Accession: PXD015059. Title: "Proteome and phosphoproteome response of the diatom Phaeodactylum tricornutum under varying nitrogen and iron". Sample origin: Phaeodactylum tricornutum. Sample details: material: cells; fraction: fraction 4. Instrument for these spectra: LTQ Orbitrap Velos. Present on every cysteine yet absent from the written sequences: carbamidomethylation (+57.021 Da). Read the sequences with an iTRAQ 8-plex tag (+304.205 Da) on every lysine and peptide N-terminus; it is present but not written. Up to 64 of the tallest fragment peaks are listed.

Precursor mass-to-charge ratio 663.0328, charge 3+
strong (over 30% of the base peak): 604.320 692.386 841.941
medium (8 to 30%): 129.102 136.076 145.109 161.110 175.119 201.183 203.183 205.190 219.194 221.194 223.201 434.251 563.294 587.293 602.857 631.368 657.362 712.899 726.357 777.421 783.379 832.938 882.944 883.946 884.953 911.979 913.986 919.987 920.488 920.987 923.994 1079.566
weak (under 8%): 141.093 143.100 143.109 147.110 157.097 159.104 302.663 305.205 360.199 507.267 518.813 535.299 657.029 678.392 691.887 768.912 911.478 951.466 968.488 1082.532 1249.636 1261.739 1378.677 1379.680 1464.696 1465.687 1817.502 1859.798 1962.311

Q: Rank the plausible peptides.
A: EEYGPAKPFGGAR
Match confidence: very strong

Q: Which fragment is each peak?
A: [(136.08, "immonium Y"), (175.12, "y1"), (302.66, "y6(2+)"), (360.20, "y4"), (434.25, "b1"), (507.27, "y5"), (518.81, "y7(2+)"), (535.30, "a2"), (563.29, "b2"), (587.29, "y6-NH3"), (602.86, "y9(2+)"), (604.32, "y6"), (631.37, "y10(2+)"), (657.03, "parent-H2O(3+)"), (657.36, "parent-NH3(3+)"), (692.39, "b7(2+)"), (712.90, "y11(2+)"), (726.36, "b3"), (768.91, "y12-NH3(2+)"), (777.42, "y12(2+)"), (783.38, "b4"), (951.47, "b6"), (1261.74, "y10")]

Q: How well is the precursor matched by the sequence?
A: With a calculated m/z of 663.0334, the error comes to -0.9 ppm.

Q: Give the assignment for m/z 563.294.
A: m/z 563.294 is b2: the first 2 residues (EE), charge 1+.

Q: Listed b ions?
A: b1, b2, b3, b4, b6 and b7.

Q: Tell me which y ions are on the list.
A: y1, y4, y5, y6, y7, y9, y10, y11 and y12.